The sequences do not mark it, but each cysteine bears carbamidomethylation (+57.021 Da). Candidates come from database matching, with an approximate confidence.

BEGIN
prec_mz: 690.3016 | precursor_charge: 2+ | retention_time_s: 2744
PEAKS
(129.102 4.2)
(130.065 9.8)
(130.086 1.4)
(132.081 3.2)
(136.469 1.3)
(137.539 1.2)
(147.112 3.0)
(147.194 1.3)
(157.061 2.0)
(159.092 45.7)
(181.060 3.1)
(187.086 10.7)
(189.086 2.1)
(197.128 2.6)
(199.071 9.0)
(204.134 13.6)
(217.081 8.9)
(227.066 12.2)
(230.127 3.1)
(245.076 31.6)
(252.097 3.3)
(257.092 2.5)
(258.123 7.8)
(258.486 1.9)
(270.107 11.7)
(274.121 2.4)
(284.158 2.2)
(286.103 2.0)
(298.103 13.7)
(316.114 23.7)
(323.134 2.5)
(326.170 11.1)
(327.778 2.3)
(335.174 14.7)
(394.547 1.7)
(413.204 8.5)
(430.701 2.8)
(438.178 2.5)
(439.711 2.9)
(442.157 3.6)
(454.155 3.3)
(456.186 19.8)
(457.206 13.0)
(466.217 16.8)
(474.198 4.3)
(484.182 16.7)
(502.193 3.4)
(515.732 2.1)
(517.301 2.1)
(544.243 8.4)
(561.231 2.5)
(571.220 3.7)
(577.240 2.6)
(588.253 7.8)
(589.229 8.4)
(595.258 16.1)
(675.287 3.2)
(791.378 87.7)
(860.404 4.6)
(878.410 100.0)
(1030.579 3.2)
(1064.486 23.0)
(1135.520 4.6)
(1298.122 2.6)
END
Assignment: EDAWSPVEMMGK
Match confidence: near certain
Close rivals: none in contention
Modified residues: none
Elemental formula: C59H90N14O20S2
Calculated monoisotopic mass: 1378.5897 Da
Mass error: -0.8 ppm
Explained intensity: 79%
Bonds covered: 9 of 11
Protein's organism: Homo sapiens
Observed mass: 1378.589 Da
Residues whose order the peaks leave open: E1-D2, P6-V7
Assigned peaks: 129.102 = y1-H2O, 130.086 = y1-NH3, 147.112 = y1, 159.092 = immonium W, 197.128 = int PV, 204.134 = y2, 217.081 = a2, 227.066 = b2-H2O, 230.127 = int AW-CO, 245.076 = b2, 258.123 = int AW, 274.121 = int WS, 284.158 = int SPV, 298.103 = b3-H2O, 316.114 = b3, 326.170 = int PVE, 335.174 = y3, 413.204 = int SPVE, 430.701 = y8-H2O++, 439.711 = y8++, 466.217 = y4, 474.198 = a4, 484.182 = b4-H2O, 502.193 = b4, 561.231 = a5, 571.220 = b5-H2O, 577.240 = y5-H2O, 588.253 = int PVEMM, 589.229 = b5, 595.258 = y5, 791.378 = y7, 860.404 = y8-H2O, 878.410 = y8, 1064.486 = y9, 1135.520 = y10

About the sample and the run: The analysed material came from Homo sapiens. The fragments were produced by HCD.